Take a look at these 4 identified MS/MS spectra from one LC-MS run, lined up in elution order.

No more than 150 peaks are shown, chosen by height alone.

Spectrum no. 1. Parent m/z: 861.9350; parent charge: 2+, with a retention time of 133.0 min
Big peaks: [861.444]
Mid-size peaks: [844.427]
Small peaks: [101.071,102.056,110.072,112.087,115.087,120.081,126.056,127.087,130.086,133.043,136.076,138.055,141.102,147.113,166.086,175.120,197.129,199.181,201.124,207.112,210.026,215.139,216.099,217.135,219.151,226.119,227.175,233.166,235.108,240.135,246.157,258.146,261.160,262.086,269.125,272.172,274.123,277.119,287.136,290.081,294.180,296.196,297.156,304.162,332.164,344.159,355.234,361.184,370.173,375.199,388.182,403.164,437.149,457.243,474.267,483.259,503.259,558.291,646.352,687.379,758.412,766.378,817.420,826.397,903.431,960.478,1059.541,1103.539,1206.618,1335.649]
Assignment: ILC[Carbamidomethyl]EFVDSAAIQEAR selected as M+1 [very strong, 99%]
Theoretical neutral mass: 1720.8454 Da
Cleavages seen: 11 of 14
Explained peaks: 101.071: Imm-Q, 102.056: Imm-E, 112.087: Imm-R-17, 120.081: Imm-F, 133.043: Imm-C(cam), 175.120: y1, 199.181: a2, 227.175: b2, 246.157: y2, 262.086: C[Carbamidomethyl]E-28 internal, 274.123: LC[Carbamidomethyl] internal, 277.119: EF internal, 290.081: C[Carbamidomethyl]E internal, 375.199: y3, 403.164: LC[Carbamidomethyl]E internal, 437.149: C[Carbamidomethyl]EF internal, 503.259: y4, 687.379: y6, 758.412: y7, 960.478: y9, 1059.541: y10, 1206.618: y11, 1335.649: y12

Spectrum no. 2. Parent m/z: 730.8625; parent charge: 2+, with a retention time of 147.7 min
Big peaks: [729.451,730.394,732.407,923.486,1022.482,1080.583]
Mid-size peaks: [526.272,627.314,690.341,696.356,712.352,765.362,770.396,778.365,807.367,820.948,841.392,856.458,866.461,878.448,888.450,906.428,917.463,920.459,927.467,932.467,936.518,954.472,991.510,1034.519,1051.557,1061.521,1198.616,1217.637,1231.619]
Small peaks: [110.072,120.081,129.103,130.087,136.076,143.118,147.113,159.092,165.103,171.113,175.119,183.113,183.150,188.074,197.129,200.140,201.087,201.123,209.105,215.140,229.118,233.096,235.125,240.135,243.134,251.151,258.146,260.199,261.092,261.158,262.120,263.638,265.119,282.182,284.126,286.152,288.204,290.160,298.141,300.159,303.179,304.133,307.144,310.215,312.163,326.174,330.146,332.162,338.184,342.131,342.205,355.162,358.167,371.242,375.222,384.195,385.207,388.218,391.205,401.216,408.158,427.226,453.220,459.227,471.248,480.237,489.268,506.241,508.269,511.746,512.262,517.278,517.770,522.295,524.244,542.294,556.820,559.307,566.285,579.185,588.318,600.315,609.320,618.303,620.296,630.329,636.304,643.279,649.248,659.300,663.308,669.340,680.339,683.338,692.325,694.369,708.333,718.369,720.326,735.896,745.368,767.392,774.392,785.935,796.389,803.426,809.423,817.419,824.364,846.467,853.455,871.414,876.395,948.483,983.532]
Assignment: MEFQGGLSSFVEK selected as M+2 [strong, 90%]
Theoretical neutral mass: 1457.6861 Da
Cleavages seen: 9 of 12
Explained peaks: 120.081: Imm-F, 129.103: y1-18, 130.087: y1-17, 147.113: y1, 233.096: a2, 258.146: y2-18, 261.092: b2, 375.222: y3, 408.158: b3, 517.278: y10-18^2, 517.770: y10-17^2, 522.295: y4, 526.272: y10^2, 609.320: y5, 696.356: y6, 866.461: y8, 923.486: y9, 1034.519: y10-17, 1051.557: y10, 1198.616: y11

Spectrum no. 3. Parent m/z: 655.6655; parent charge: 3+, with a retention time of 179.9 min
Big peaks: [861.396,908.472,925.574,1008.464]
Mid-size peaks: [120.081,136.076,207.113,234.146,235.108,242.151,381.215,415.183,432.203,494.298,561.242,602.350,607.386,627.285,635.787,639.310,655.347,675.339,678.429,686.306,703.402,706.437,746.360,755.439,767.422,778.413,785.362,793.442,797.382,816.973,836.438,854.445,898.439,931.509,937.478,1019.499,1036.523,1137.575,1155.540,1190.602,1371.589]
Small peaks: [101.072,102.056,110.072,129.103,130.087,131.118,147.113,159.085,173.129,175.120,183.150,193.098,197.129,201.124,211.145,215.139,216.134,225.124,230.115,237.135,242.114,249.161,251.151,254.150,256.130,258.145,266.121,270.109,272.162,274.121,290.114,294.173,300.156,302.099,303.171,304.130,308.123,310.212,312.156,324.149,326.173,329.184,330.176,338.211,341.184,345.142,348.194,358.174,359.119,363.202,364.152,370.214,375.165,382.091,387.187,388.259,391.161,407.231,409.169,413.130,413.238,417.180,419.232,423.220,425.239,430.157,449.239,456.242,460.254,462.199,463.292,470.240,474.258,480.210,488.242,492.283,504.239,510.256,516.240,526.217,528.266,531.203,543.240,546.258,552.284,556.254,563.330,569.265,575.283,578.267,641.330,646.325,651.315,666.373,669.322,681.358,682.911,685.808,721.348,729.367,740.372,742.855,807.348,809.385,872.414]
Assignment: SFITGYSATQDDAIIFSK selected as M+1 [very strong, 99%]
Theoretical neutral mass: 1962.9575 Da
Cleavages seen: 14 of 17
Explained peaks: 101.072: Imm-Q, 120.081: Imm-F, 129.103: y1-18, 130.087: y1-17, 136.076: Imm-Y, 147.113: y1, 207.113: a2, 216.134: y2-18, 234.146: y2, 235.108: b2, 254.150: ITG-18 internal, 272.162: ITG internal, 290.114: GYS-18 internal, 300.156: DAI internal, 302.099: DDA internal, 308.123: GYS internal, 330.176: b3-18, 345.142: TQD internal, 348.194: b3, 359.119: QDD internal, 363.202: y3-18, 381.215: y3, 413.238: DAII internal, 415.183: DDAI internal, 419.232: FITG internal, 430.157: QDDA internal, 449.239: b4, 488.242: b5-18, 494.298: y4, 510.256: y9-17^2, 607.386: y5, 639.310: y12-18^2, 641.330: a6, 651.315: b6-18, 669.322: b6, 678.429: y6, 721.348: y13-17^2, 793.442: y7, 809.385: b8-18, 908.472: y8, 1019.499: y9-17, 1036.523: y9, 1137.575: y10, 1190.602: y11-18

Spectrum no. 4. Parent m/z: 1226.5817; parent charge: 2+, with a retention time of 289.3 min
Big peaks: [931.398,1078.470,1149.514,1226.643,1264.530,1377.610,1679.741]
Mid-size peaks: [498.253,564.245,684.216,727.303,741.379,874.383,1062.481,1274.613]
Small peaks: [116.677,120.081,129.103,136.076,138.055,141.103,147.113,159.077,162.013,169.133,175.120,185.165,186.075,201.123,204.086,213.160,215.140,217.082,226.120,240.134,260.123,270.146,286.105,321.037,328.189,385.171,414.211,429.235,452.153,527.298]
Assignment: VLDTSVSASDVLDAFGFYC[Carbamidomethyl]QEK selected as M+1 [very strong, 99%]
Theoretical neutral mass: 2450.1312 Da
Cleavages seen: 12 of 21
Explained peaks: 120.081: Imm-F, 129.103: y1-18, 136.076: Imm-Y, 147.113: y1, 159.077: SA internal, 185.165: a2, 213.160: b2, 217.082: DT internal, 328.189: b3, 429.235: b4, 498.253: b5-18, 564.245: y4, 727.303: y5, 874.383: y6, 931.398: y7, 1062.481: y19^2, 1078.470: y8, 1149.514: y9, 1264.530: y10, 1377.610: y11

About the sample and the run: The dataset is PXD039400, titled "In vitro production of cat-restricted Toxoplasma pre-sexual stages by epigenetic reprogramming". The study's record names Homo sapiens and Toxoplasma gondii RH. The study tests whether the transcription factors AP2XII-1 and AP2XI-2 repress merozoite genes in Toxoplasma tachyzoites. Human fibroblasts were infected with an RH strain in which both factors carry auxin-inducible degrons. The cells were treated with indole-3-acetic acid for 24, 32 or 48 h or mock-treated, and whole-proteome changes were measured in three biological replicates per condition. Sample conditions: strain: RH AP2XII-1 mAID / AP2XI-2 mAID; material: infected human foreskin fibroblast cells; genotype: AP2XII-1 and AP2XI-2 conditional double knockdown (auxin-inducible degron); treatment: indole-3-acetic acid (AP2 depletion); time: 48 h; medium: DMEM with 10% fetal bovine serum. The protease here was trypsin. Measurements were performed with Q Exactive HF as the instrument.